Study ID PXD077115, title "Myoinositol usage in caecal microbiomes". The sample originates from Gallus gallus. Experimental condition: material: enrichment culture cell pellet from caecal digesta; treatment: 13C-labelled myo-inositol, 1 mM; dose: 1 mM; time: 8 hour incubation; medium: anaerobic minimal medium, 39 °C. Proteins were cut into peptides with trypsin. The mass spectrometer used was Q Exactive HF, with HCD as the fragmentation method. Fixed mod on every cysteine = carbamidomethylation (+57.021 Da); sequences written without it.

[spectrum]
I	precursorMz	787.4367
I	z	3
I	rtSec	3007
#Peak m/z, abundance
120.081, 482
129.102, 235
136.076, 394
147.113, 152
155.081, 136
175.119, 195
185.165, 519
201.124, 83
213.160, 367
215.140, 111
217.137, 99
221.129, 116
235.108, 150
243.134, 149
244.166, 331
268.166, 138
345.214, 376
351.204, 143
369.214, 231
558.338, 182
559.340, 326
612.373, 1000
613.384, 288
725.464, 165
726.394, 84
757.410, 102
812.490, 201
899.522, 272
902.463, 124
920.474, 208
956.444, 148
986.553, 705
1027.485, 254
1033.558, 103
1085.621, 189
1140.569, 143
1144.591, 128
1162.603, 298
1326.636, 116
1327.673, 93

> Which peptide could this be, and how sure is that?
VLTSVEQYLELVSSSLPGITPK
Confidence: 0.99

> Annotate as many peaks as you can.
129.102  y1-H2O
136.076  immonium Y
147.113  y1
155.081  internal PG
185.165  a2
201.124  internal SL
213.160  b2
215.140  internal LT
243.134  internal LE
244.166  y2
268.166  internal LPG
345.214  y3
369.214  internal PGIT
612.373  y6
757.410  b7
812.490  y8
899.522  y9
902.463  b8-H2O
920.474  b8
986.553  y10
1033.558  b9
1085.621  y11
1144.591  b10-H2O
1162.603  b10

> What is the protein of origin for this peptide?
Niban apoptosis regulator 2 (FAM129B, A0A8V1AM04), residues 166 to 187.

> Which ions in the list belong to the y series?
y1, y2, y3, y6, y8, y9, y10 and y11.

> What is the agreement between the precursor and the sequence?
The m/z should be 787.4368 in theory, so the error is -0.2 ppm.